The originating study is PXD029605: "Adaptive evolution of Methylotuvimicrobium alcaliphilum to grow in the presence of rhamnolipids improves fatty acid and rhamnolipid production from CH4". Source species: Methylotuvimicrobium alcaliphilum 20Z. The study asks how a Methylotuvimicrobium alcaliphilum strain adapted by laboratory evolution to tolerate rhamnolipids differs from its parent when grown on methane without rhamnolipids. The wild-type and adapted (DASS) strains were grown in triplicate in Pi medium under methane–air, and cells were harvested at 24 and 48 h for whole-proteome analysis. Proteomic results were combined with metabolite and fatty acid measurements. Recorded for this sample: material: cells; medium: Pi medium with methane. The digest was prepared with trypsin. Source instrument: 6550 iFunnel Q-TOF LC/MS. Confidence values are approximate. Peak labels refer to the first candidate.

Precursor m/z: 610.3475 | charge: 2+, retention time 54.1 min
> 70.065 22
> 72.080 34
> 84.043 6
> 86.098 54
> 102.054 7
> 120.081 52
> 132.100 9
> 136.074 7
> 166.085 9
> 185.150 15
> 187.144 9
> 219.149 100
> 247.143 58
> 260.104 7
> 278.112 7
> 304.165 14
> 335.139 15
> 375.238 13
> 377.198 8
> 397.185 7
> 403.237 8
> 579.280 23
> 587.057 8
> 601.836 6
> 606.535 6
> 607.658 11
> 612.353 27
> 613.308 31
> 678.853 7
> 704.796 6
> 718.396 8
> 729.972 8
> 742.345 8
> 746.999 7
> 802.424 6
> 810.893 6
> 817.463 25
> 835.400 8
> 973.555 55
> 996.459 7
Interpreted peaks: y3 = 377.198 | y6 = 718.396 | y7 = 817.463 | y9 = 973.555 | b2 = 247.143 | b3 = 304.165 | b4 = 403.237 | a2 = 219.149 | a4 = 375.238 | prec-NH3++ = 601.836 | V immonium = 72.080 | E-H2O immonium = 84.043 | E immonium = 102.054 | F immonium = 120.081
First choice: FVGVVDLLTEK
Estimated confidence: secure
Error: -4.5 ppm
Share of listed intensity explained: 54%
Bonds covered: 5 of 10
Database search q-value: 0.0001
Source protein: Elongation factor G (fusA, G4T3R0)
Protein positions: 169-179
Measured neutral mass: 1218.680 Da